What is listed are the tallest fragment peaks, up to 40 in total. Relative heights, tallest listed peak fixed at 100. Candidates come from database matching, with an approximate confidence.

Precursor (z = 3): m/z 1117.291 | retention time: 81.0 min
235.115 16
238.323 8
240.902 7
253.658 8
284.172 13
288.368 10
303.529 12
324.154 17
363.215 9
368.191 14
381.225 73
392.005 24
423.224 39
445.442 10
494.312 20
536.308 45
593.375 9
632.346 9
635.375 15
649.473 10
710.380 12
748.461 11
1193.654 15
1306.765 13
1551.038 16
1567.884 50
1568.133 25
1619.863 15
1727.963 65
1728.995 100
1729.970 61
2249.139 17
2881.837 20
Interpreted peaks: y3 at 381.225 | y15 at 1727.963 | PPEVI internal at 536.308 | PPEV internal at 423.224 | y4 at 494.312 | PPE internal at 324.154 | PPEVIV internal at 635.375 | y2 at 284.172 | b7 at 710.380 | y3-H2O at 363.215 | y5 at 593.375
Suggested sequence: GQLNPSITVIGSNVEIPPEVIVLNC(+57.02)IVLPHK
Match probability: 0.60
Precursor neutral mass: 3348.851 Da

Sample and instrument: Sample source (organism): Schistosoma mansoni. Recorded for this sample: material: esophageal fragment; time: adult, 45 days after mouse infection. Protein cleavage by trypsin.